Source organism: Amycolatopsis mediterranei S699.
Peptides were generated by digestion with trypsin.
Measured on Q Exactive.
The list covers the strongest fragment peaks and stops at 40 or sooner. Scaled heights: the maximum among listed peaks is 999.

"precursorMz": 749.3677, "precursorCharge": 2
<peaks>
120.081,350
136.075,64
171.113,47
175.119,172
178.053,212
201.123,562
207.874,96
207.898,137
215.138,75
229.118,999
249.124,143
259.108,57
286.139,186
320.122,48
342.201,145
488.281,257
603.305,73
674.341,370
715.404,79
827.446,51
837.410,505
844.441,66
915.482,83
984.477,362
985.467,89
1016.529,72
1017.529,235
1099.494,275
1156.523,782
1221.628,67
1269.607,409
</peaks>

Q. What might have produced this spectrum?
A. VEIGDFYADLAER
P(correct): 99%
Other contenders: -

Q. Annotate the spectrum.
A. b2+ 229.118, y10+ 1156.523, a2+ 201.123, y7+ 837.410, y11+ 1269.607, y6+ 674.341, y8+ 984.477, imm(F) 120.081, y9+ 1099.494, y4+ 488.281, internal IGD 286.139, y1+ 175.119, b3+ 342.201, y5+ 603.305, imm(Y) 136.075, internal GDF 320.122, internal IG 171.113

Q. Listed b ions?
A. b2 and b3.